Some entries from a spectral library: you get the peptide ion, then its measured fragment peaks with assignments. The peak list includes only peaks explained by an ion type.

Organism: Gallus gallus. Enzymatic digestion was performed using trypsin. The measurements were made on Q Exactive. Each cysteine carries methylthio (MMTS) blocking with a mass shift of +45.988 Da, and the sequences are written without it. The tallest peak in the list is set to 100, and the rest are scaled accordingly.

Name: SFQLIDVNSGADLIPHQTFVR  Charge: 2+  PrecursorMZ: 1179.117
884.474: 100% = y7
363.167: 38% = b3
1768.890: 35% = y16
1554.805: 29% = y14
476.251: 25% = b4
101.071: 23% = Imm-Q
1440.743: 17% = y13
1110.647: 15% = y9
1353.720: 14% = y12
175.120: 9% = y1
207.112: 9% = a2
1225.660: 9% = y10
1653.842: 8% = y15
235.108: 7% = b2
1881.979: 7% = y17
1537.749: 7% = y14-NH3
867.458: 6% = y7-NH3
120.081: 5% = Imm-F
589.335: 5% = b5
242.151: 4% = internal-QL
355.235: 4% = internal-QLI
214.155: 3% = internal-QL-CO
276.133: 3% = internal-FQ
421.254: 3% = y3
448.253: 3% = a4
329.147: 2% = internal-DVN
110.072: 2% = Imm-H
211.144: 2% = internal-IP
Match probability: 99%

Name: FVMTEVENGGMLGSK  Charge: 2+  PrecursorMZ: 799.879
219.149: 100% = a2
120.081: 74% = Imm-F
247.144: 74% = b2
129.102: 62% = y1-H2O
892.419: 42% = y9
1221.579: 41% = y12
991.487: 40% = y10
1352.618: 32% = y13
763.377: 30% = y8
1120.533: 25% = y11
649.335: 22% = y7
291.166: 20% = y3
404.249: 19% = y4
104.053: 19% = Imm-M
147.113: 15% = y1
344.128: 13% = internal-MTE-H2O
362.139: 11% = internal-MTE
592.314: 9% = y6
535.292: 8% = y5
1334.607: 8% = y13-H2O
Match probability: 99%

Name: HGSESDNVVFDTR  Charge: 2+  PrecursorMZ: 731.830
110.072: 100% = Imm-H
276.167: 66% = y2
195.087: 52% = b2
1325.600: 27% = y12
722.818: 26% = parent-H2O^2
1268.581: 23% = y11
175.119: 21% = y1
1187.499: 13% = b11
850.443: 12% = y7
158.092: 10% = y1-NH3
167.093: 10% = a2
1052.494: 9% = y9
1250.569: 7% = y11-H2O
826.336: 7% = b8
1181.530: 6% = y10
120.081: 6% = Imm-F
282.119: 5% = b3
411.165: 5% = b4
Match probability: 99%

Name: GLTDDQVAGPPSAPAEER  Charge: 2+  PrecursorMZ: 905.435
1081.530: 100% = y11
1010.490: 79% = y10
953.470: 64% = y9
601.293: 23% = y5
1180.593: 22% = y12
175.119: 22% = y1
856.416: 15% = y8
304.163: 10% = y2
169.098: 6% = internal-AP
171.114: 6% = b2
240.135: 5% = internal-APA
Match probability: 99%